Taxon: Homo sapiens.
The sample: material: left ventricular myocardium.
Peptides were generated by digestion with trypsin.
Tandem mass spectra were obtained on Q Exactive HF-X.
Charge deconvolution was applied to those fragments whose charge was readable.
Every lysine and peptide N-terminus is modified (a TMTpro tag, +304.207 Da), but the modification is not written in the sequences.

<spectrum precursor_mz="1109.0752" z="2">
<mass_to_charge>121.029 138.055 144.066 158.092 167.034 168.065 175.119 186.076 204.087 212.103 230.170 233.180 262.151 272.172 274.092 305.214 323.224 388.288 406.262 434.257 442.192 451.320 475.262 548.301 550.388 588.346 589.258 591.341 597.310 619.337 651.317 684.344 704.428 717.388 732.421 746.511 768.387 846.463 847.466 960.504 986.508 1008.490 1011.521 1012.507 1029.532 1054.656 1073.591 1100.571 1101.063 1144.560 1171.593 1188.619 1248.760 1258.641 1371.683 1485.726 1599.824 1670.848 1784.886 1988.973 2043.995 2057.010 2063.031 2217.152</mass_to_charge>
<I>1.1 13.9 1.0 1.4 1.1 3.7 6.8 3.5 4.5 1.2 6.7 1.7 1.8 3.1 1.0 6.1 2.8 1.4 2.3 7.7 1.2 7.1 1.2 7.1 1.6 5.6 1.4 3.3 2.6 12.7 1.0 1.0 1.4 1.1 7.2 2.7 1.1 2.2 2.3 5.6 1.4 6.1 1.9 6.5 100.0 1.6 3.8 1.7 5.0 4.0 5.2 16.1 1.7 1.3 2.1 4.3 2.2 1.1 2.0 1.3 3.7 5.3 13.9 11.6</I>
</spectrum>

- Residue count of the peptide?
  Its length is 17 residues.

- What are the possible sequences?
  ENALNNLDPNTELNVSR [99%]

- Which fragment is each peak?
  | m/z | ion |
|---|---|
| 158.09 | y1-17 |
| 175.12 | y1 |
| 212.10 | int. PN |
| 262.15 | y2 |
| 305.21 | cleaved tag |
| 406.26 | a1 |
| 434.26 | b1 |
| 442.19 | int. PNTE |
| 475.26 | y4 |
| 548.30 | b2 |
| 588.35 | y5 |
| 591.34 | a3 |
| 619.34 | b3 |
| 704.43 | a4 |
| 717.39 | y6 |
| 732.42 | b4 |
| 846.46 | b5 |
| 847.47 | b5 isotope |
| 960.50 | b6 |
| 1011.52 | y9-18 |
| 1012.51 | y9-17 |
| 1029.53 | y9 |
| 1073.59 | b7 |
| 1100.57 | precursor-17^2+ |
| 1144.56 | y10 |
| 1171.59 | b8-17 |
| 1188.62 | b8 |
| 1371.68 | y12 |
| 1485.73 | y13 |
| 2217.15 | precursor |

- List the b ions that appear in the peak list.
  b1, b2, b3, b4, b5, b6, b7 and b8.

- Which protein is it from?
  Dystrobrevin alpha (DTNA, Q9Y4J8), residues 64 to 80.

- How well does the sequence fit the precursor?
  0.0 ppm, based on a calculated m/z of 1109.0752.